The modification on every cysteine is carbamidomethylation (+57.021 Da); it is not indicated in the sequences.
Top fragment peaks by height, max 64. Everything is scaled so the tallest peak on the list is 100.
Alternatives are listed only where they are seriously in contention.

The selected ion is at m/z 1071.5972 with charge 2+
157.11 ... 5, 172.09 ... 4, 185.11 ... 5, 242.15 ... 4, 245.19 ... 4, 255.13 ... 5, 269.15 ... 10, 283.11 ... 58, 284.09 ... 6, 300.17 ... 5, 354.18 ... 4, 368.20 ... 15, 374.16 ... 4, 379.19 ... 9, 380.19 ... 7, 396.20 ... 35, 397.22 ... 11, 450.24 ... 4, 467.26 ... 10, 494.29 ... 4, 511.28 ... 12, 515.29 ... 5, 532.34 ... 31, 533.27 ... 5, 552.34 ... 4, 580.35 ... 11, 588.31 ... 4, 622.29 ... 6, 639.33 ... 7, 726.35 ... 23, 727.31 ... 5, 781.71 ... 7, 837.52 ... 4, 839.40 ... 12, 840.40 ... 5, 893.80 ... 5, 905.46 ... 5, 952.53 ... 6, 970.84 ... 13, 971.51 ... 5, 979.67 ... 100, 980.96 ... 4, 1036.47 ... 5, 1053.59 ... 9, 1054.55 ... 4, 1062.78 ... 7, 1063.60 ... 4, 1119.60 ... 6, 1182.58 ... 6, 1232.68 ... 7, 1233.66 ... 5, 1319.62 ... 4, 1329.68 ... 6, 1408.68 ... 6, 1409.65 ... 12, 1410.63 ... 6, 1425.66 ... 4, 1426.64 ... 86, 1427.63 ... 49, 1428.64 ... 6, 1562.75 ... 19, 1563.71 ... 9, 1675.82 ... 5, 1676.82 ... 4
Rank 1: ALPGQLK(+8)PFETLLSQNQGGK(+8), near certain, 99%
PTMs: a heavy SILAC label on K7 and a heavy SILAC label on K20
Molecular formula: C83[13C]12H156N22[15N]4O29
Calculated mass: 2141.1816 Da
Precursor error: -0.8 ppm
Matched intensity: 63%
Cleavages seen: 14 of 19
Neutral mass: 2141.180 Da
Order not shown by the fragments: A1-L2, P3-Q5, G18-K20
Peak identities: 157.11: a2; 185.11: b2; 269.15: y3; 379.19: y4-H2O; 397.22: y4; 450.24: b5-NH3; 467.26: b5; 494.29: y5-NH3; 511.28: y5; 552.34: a6; 580.35: b6; 622.29: y6-NH3; 639.33: y6; 726.35: y7; 727.31: y7 13C; 839.40: y8; 840.40: y8 13C; 952.53: y9; 979.67: y18++; 1053.59: y10; 1054.55: y10 13C; 1062.78: prec-H2O++; 1182.58: y11; 1329.68: y12; 1408.68: y13-H2O; 1409.65: y13-NH3; 1410.63: y13-NH3 13C; 1426.64: y13; 1427.63: y13 13C; 1562.75: y14; 1563.71: y14 13C; 1675.82: y15; 1676.82: y15 13C

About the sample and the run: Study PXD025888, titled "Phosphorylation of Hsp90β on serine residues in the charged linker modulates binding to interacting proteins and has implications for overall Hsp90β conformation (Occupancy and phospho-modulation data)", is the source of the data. Derived from Homo sapiens. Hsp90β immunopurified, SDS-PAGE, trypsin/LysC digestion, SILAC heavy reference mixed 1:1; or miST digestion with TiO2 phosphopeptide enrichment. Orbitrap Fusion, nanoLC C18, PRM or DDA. Mass spectrometer: Orbitrap Fusion. MS2 resolution: low (0.5 m/z tolerance).